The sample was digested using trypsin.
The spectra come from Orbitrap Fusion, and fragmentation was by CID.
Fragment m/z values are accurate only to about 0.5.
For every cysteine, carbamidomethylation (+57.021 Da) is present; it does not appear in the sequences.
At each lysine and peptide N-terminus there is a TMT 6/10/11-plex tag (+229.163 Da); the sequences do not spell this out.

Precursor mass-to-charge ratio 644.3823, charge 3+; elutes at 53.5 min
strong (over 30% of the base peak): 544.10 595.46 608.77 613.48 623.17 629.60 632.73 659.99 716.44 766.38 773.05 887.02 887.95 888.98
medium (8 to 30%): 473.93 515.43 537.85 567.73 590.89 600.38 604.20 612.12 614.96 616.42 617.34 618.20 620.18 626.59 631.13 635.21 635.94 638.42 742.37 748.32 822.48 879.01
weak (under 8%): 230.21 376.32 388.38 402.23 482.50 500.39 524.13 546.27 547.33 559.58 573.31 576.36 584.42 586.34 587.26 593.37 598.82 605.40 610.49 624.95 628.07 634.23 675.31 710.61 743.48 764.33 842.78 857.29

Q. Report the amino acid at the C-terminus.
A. Arginine, written R.

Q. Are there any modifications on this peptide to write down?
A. No, nothing to report.

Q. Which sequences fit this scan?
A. KTSGNQDEILVIR (confidence 0.99)

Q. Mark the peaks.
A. 500.39 y4; 613.48 y5; 742.37 y6; 388.38 b3^2; 473.93 b5^2; 537.85 b6^2; 659.99 b8^2; 716.44 b9^2; 773.05 b10^2; 822.48 b11^2; 879.01 b12^2; 559.58 a1; 595.46 b7^2 or y5-18; 638.42 precursor-18^3; 743.48 y6+i

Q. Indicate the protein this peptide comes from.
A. Dynamin-1 (DNM1, Q05193), residues 510 to 522.

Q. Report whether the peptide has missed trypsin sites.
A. The chain stayed uncut after K1, which makes 1.